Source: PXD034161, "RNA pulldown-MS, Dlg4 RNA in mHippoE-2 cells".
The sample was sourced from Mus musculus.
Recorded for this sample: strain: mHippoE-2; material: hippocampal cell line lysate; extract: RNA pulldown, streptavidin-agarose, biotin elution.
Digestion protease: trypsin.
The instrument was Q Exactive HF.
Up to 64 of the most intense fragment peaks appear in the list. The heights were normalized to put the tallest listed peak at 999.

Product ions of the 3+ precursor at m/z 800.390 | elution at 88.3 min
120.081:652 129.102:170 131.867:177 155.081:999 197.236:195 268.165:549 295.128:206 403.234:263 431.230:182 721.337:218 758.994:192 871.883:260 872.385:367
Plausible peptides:
* GPLYLLFSVNGSGHFC(+57.02)GVAEM(+15.99)K [low]
Assigned peaks:
imm. F	120.081
y1-H2O	129.102
b2	155.081
b3	268.165
a4	403.234
b4	431.230
y16++	871.883
y16++ iso1	872.385